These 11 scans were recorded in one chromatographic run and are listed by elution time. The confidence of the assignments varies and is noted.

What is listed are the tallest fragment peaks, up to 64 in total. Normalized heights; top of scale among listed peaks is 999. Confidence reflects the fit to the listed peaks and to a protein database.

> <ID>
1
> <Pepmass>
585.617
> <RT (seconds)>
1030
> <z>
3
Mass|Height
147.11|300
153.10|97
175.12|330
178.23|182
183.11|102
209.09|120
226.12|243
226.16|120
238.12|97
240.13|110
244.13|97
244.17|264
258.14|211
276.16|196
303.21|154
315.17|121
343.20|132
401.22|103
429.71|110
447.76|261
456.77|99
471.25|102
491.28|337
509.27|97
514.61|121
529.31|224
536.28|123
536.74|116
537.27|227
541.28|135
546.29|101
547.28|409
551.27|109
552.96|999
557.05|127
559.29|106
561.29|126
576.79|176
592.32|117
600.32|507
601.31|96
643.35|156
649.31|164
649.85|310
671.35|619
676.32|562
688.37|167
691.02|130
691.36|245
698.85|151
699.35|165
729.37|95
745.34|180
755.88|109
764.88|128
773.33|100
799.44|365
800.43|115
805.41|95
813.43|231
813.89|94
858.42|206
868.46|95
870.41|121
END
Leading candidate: SVRGEAAKLS(+79.97)PSSEEK
P(correct): 99%
Modified residues: phosphorylation on S10
Theoretical neutral mass: 1753.8248 Da
Protein match: DnaJ homolog subfamily B member 2 (Dnajb2, Q9QYI5)
Position in protein: 302-317
Stretches of unproven order: S1-R3, G4-A6, P11-E14
Peak assignments:
ion	m/z
y1	147.11
y2	276.16
y6	676.32
b3	343.20
b6	600.32
b7	671.35
b8	799.44
b9^2+	456.77
y2-18	258.14
y7-98	745.34
y8-98	858.42
y8-98^2+	429.71
b9-18^2+	447.76
b10-98^2+	491.28
b14-98^2+	691.36
b15-98^2+	755.88
a7	643.35
precursor-98^3+	552.96

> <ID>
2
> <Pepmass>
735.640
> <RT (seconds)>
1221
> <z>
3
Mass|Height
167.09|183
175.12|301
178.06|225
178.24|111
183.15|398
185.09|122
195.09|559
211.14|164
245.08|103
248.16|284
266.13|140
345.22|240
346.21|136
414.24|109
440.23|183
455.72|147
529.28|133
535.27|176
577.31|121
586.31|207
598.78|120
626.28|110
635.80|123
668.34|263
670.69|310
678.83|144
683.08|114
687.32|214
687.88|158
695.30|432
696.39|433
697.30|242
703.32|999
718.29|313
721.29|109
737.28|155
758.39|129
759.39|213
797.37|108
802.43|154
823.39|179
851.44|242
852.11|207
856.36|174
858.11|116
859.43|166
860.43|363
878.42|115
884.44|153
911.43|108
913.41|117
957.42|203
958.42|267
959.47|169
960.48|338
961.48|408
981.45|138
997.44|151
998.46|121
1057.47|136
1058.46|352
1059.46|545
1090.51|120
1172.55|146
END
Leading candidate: RPADLDEDS(+79.97)ESSKC(+57.02)C(+57.02)SIR
P(correct): 75%
Close rivals: RPADLDEDSES(+79.97)SKC(+57.02)C(+57.02)SIR - 5%; RPADLDEDSESS(+79.97)KC(+57.02)C(+57.02)SIR - 5%
The doubt is over which residue is modified.
Protein match: Frmpd3 (Frmpd3, A0A3G0YW97)
Position in protein: 1486-1503
Peak assignments for the leading candidate:
ion	m/z
y1	175.12
y4	535.27
y5	695.30
y6	823.39
y8	997.44
b4	440.23
b6	668.34
b7	797.37

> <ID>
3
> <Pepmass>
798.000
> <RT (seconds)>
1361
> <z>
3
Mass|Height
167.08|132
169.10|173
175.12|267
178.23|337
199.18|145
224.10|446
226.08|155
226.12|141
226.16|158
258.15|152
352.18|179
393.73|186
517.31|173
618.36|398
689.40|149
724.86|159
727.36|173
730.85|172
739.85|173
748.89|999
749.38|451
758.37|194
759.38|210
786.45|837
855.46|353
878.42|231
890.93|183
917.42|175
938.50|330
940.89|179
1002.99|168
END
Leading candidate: SSS(+79.97)PGAGGGHSTSTSTS(+79.97)PATTLQR
P(correct): 30%
Close rivals: S(+79.97)SSPGAGGGHSTSTSTS(+79.97)PATTLQR - 10%; SS(+79.97)SPGAGGGHSTSTSTS(+79.97)PATTLQR - 10%; SSSPGAGGGHSTS(+79.97)TSTS(+79.97)PATTLQR - 5%
The doubt is over which residue is modified.
Peak assignments for the leading candidate:
ion	m/z
y1	175.12
y4	517.31
y5	618.36
y6	689.40
y7	786.45
y7^2+	393.73
y8-98	855.46
internal PGA	226.12

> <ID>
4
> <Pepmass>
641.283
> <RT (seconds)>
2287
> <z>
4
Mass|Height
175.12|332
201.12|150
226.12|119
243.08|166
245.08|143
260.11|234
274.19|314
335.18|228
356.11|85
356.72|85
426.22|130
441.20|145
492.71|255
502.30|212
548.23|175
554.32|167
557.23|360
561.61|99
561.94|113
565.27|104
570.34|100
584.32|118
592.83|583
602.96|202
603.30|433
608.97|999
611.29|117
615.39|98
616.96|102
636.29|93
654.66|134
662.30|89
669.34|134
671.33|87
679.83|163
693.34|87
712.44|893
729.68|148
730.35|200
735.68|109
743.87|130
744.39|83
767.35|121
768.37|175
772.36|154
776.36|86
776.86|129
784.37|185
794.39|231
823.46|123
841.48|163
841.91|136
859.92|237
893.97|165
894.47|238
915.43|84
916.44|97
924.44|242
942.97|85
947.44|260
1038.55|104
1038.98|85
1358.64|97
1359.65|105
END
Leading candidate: MQEDIEMTKTQS(+79.97)IYDDKNHR
P(correct): 95%
Modified residues: phosphorylation on S12
Theoretical neutral mass: 2561.0928 Da
Stretches of unproven order: M1-Q2, E3-I13, N18-H19
Peak assignments:
ion	m/z
y1	175.12
y3	426.22
y4	554.32
y5	669.34
y5^2+	335.18
y6	784.37
y7	947.44
b2	260.11
y6-17	767.35
y9-98^2+	565.27
y11-98	1358.64
y11-98^2+	679.83
y12-98^2+	743.87
y13-98^2+	794.39
y14-98^2+	859.92
y15-98^2+	924.44
b2-17	243.08
y11-98 isotope	1359.65

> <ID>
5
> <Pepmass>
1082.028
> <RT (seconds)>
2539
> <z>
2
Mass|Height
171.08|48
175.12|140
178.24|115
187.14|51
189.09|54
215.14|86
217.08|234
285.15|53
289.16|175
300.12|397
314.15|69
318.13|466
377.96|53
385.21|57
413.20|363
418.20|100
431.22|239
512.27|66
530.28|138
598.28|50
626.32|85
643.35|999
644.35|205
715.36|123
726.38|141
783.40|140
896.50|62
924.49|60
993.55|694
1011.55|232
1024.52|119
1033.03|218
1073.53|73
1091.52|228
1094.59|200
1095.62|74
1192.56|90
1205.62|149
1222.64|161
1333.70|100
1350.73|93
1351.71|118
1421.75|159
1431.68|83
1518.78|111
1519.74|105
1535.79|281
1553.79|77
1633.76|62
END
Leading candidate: SETLVNAQQTPLGT(+79.97)PKENR
P(correct): 99%
Modified residues: phosphorylation on T14
Theoretical neutral mass: 2162.0369 Da
Protein match: Paralemmin-1 (Palm, Q9Z0P4)
Position in protein: 132-150
Stretches of unproven order: S1-E2, P11-T14, P15-K16
Peak assignments:
ion	m/z
y1	175.12
y2	289.16
y3	418.20
y5	643.35
y9	1091.52
y10	1192.56
y13	1519.74
y14	1633.76
b2	217.08
b3	318.13
b4	431.22
b5	530.28
b7	715.36
y6-98	726.38
y7-98	783.40
y8-98	896.50
y9-98	993.55
y10-98	1094.59
y11-98	1222.64
y12-98	1350.73
y12-17	1431.68
y13-98	1421.75
y14-98	1535.79
b3-18	300.12
b4-18	413.20
b5-18	512.27
b6-18	626.32
a2	189.09
precursor-98^2+	1033.03
precursor-17^2+	1073.53
internal TL-28	187.14
internal TL	215.14
internal VNA	285.15
internal NAQ	314.15

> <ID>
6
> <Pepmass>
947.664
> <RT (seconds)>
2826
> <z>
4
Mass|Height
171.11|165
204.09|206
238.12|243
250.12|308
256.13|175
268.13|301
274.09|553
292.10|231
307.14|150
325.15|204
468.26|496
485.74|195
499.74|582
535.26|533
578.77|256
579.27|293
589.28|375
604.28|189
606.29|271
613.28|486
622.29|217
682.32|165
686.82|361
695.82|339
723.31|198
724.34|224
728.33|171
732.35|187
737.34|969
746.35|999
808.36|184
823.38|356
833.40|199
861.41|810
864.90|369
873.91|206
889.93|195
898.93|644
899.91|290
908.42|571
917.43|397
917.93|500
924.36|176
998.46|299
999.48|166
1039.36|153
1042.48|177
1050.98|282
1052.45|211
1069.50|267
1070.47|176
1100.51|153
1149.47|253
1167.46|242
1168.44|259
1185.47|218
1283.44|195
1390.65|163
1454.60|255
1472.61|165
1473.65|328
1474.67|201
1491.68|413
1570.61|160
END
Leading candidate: SRGEGSSSLHASSFTPGTSPTSVSSLDEDSDSS(+79.97)PSHK
P(correct): 65%
Close rivals: SRGEGSSSLHASSFTPGTSPTSVSSLDEDSDS(+79.97)SPSHK - 15%; SRGEGSSSLHASSFTPGTSPTSVSSLDEDS(+79.97)DSSPSHK - 5%
The doubt is over which residue is modified.
Protein match: Protein piccolo (Pclo, Q9QYX7)
Position in protein: 1647-1683
Peak assignments for the leading candidate:
ion	m/z
y4	468.26
y8	924.36
y9	1039.36
y11	1283.44
y14	1570.61
b9	861.41
b10	998.46
b10^2+	499.74
b11	1069.50
b11^2+	535.26
b12^2+	578.77
b13^2+	622.29
b14	1390.65
b14^2+	695.82
b15	1491.68
b15^2+	746.35
b17^2+	823.38
b18^2+	873.91
b19^2+	917.43
y11-98	1185.47
y14-98	1472.61
b13-18^2+	613.28
b14-18^2+	686.82
b15-17	1474.67
b15-18^2+	737.34
b18-18^2+	864.90
b19-18^2+	908.42
b22-18^2+	1050.98
b23-18^2+	1100.51
internal TPG-18	238.12
internal TPG	256.13
b12^2+ isotope	579.27
b19^2+ isotope	917.93

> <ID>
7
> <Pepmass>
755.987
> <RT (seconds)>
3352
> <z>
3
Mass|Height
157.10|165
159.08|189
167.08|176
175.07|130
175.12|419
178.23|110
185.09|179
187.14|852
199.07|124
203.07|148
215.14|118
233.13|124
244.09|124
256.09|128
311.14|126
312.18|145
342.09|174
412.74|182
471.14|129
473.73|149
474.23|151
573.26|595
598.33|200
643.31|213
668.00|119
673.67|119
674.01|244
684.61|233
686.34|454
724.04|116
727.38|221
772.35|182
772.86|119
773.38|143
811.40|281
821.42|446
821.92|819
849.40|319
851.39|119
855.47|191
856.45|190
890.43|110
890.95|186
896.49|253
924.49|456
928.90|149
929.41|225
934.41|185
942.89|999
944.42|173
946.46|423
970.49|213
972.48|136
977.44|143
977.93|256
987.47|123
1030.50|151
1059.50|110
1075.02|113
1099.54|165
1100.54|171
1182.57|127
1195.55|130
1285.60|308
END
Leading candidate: TLPS(+79.97)EDEEGEEDKEFYLR
P(correct): 99%
Modified residues: phosphorylation on S4
Theoretical neutral mass: 2264.9362 Da
Protein match: Nesprin-1 (Syne1, Q6ZWR6)
Position in protein: 8305-8322
Stretches of unproven order: T1-L2, P3-D6, G9-E10, F15-L17
Peak assignments:
ion	m/z
y1	175.12
y4	598.33
y5	727.38
y6	855.47
y7	970.49
y8	1099.54
y10	1285.60
y10^2+	643.31
y12^2+	772.35
y16^3+	684.61
b2	215.14
y15-98^2+	928.90
a2	187.14
y15-98^2+ isotope	929.41
y8 isotope	1100.54

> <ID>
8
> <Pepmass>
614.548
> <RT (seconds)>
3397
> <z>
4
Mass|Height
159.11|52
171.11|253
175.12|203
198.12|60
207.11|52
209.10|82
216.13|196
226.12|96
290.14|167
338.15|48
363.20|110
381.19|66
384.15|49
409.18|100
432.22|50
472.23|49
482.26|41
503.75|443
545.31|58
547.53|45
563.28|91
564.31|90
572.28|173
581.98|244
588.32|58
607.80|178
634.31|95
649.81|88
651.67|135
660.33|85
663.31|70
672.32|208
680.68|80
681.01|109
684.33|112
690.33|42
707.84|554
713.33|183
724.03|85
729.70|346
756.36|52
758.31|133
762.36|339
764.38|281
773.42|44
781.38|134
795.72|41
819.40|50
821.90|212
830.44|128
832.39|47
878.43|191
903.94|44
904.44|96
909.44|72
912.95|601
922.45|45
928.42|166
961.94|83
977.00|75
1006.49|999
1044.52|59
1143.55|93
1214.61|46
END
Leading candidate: AVFSKS(+79.97)LDIAEAHPQFSKEDR
P(correct): 95%
Modified residues: phosphorylation on S6
Theoretical neutral mass: 2454.1581 Da
Protein match: BR serine/threonine kinase 2 (Brsk2, G3UWV4)
Position in protein: 412-432
Stretches of unproven order: A1-V2, S17-E19
Peak assignments:
ion	m/z
y1	175.12
y2	290.14
y5	634.31
y6	781.38
y7	909.44
y8	1006.49
y8^2+	503.75
y9	1143.55
y9^2+	572.28
y10^2+	607.80
y11^2+	672.32
y12^2+	707.84
y12^3+	472.23
y13^2+	764.38
y14^2+	821.90
y15^2+	878.43
y16^2+	961.94
y17^3+	684.33
y18^3+	713.33
y19^3+	762.36
b2	171.11
b8	928.42
y9-18^2+	563.28
y11-18^2+	663.31
y16-98^2+	912.95
y17-98^2+	977.00
b8-98	830.44
internal PQ-28	198.12
internal AH	209.10
internal SK	216.13
internal PQ	226.12
internal EAH	338.15
internal FSK	363.20
internal KS(+79.97)L	409.18

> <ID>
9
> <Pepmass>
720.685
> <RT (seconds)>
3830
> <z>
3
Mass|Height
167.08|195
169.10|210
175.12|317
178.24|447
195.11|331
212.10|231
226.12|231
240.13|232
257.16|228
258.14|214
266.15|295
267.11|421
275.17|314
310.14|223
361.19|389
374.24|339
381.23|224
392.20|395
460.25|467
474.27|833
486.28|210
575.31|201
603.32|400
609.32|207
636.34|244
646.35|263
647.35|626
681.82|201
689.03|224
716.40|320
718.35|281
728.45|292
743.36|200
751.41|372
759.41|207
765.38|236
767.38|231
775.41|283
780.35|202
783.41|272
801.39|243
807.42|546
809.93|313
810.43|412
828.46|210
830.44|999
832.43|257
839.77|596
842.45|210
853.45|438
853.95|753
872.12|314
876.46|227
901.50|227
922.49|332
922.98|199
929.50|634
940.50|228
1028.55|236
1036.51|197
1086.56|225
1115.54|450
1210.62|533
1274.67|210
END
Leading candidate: KPTEFIGGVSS(+79.97)TTQSWVQK
P(correct): 50%
Close rivals: KPTEFIGGVS(+79.97)STTQSWVQK - 30%; KPTEFIGGVSST(+79.97)TQSWVQK - 20%
The doubt is over which residue is modified.
Protein match: Band 4.1-like protein 3 (Epb41l3, Q9WV92)
Position in protein: 646-664
Peak assignments for the leading candidate:
ion	m/z
y2	275.17
y3	374.24
y5	647.35
y6	775.41
y7	876.46
b5	603.32
b6	716.40
b8	830.44
b9	929.50
y2-18	257.16
y2-17	258.14

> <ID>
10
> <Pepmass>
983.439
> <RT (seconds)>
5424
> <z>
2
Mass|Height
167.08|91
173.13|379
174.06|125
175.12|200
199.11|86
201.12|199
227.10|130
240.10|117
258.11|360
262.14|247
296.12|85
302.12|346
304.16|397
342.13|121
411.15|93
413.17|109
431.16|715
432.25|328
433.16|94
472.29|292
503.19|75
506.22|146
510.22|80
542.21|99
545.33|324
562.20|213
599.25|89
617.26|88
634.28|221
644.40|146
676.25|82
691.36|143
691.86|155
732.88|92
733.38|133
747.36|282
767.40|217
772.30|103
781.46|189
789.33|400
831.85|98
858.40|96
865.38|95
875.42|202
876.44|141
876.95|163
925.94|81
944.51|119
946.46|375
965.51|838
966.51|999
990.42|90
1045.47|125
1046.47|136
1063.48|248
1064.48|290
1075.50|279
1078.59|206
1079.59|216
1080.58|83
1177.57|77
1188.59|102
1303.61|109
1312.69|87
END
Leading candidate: S(+79.97)LSTSGES(+79.97)LYHVLGLDK
P(correct): 25%
Close rivals: SLS(+79.97)TSGES(+79.97)LYHVLGLDK - 20%; SLSTS(+79.97)GES(+79.97)LYHVLGLDK - 15%; SLST(+79.97)SGES(+79.97)LYHVLGLDK - 10%
The doubt is over which residue is modified.
Peak assignments for the leading candidate:
ion	m/z
y2	262.14
y4	432.25
y5	545.33
y6	644.40
y7	781.46
y8	944.51
y12-98	1312.69

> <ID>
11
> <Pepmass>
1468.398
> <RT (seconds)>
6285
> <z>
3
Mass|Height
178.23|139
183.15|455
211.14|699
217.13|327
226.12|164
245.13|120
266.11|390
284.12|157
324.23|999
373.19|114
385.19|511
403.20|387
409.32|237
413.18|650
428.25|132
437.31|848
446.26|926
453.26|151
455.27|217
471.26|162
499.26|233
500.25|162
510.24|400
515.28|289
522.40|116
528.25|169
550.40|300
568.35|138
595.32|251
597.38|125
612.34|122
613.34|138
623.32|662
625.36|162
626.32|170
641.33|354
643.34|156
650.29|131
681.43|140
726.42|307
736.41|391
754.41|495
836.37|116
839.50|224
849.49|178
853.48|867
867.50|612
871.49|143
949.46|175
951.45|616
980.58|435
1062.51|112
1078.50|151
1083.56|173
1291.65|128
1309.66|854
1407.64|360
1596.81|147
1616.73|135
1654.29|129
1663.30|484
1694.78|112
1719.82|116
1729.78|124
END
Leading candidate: EGPFPLILLPQFGGYWIEGTNHEISSLPETEPLQS(+79.97)PTTK
P(correct): 90%
Modified residues: phosphorylation on S35
Theoretical neutral mass: 4402.1450 Da
Protein match: Rap1 GTPase-activating protein 1 (Rap1gap, A2ALS5)
Position in protein: 40-78
Stretches of unproven order: E1-P3, F4-P5, P10-I24, S25-L27, P28-E31, P32-S35, P36-K39
Peak assignments:
ion	m/z
y4	446.26
y8	951.45
y12	1407.64
y15	1694.78
b3	284.12
b5	528.25
b6	641.33
b7	754.41
b8	867.50
b9	980.58
y4-18	428.25
y5-98	515.28
y6-98	643.34
y8-98	853.48
y12-98	1309.66
y15-98	1596.81
y30-98^2+	1663.30
b3-18	266.11
b4-18	413.18
b5-18	510.24
b6-18	623.32
b7-18	736.41
b8-18	849.49
a5	500.25
a6	613.34
a7	726.42
a8	839.50
internal PL-28	183.15
internal PL	211.14
internal PF-28	217.13
internal PQ	226.12
internal PF	245.13
internal PLI	324.23
internal PQF	373.19
internal PLIL	437.31
internal PFPL	455.27
internal PLILL	550.40
internal PFPLI	568.35
internal PQFGGY	650.29

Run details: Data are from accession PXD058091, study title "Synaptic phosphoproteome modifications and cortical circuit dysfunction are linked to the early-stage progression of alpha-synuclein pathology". The specimen is from Mus musculus. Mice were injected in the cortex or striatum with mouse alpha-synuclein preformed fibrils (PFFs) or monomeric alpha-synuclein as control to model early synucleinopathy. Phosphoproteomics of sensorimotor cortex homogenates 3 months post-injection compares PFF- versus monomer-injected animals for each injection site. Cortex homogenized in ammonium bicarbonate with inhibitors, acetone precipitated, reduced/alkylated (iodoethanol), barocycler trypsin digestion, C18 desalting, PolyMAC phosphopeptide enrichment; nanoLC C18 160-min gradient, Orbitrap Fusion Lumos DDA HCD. The sample: strain: C57; material: sensorimotor cortex homogenate; treatment: monomeric alpha-synuclein (control); time: 3 months post-injection; extract: phosphopeptide enrichment (PolyMAC). The protease here was trypsin. The mass spectrometer used was Orbitrap Fusion Lumos, with HCD as the fragmentation method.